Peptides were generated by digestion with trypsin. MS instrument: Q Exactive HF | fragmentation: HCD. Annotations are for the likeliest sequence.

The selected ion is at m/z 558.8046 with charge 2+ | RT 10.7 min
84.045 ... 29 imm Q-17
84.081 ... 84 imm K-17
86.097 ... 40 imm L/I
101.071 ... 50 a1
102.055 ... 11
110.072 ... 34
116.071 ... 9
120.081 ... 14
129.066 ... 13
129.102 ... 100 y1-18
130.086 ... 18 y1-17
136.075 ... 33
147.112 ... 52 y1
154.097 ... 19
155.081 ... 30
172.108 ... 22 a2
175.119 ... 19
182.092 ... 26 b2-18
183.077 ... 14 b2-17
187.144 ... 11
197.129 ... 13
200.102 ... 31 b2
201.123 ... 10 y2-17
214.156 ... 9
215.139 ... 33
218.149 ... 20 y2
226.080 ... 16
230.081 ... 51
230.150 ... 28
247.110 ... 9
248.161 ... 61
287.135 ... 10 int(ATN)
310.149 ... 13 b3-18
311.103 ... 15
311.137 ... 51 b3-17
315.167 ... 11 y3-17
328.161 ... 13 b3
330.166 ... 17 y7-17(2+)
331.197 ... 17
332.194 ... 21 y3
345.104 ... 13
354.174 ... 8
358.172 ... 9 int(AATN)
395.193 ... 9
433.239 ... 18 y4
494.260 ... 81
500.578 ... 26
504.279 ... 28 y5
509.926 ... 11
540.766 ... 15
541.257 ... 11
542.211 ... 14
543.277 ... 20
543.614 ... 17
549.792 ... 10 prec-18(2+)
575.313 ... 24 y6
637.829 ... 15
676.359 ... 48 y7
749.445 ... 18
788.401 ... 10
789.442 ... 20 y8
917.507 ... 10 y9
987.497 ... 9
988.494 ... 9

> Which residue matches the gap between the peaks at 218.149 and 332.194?
Between the peaks lies a gap of 114.045, matching asparagine (N), for which the residue mass is 114.043.

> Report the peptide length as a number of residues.
It contains 11 residues.

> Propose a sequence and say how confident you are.
#1 QAQLTAATNAK (99%)

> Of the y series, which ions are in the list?
y1, y2, y3, y4, y5, y6, y7, y8 and y9.

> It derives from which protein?
Pyruvate decarboxylase isozyme 2 (PDC5, P16467), residues 552 to 562; number of other genes with the same peptide: 1.

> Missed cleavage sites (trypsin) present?
Count: 0.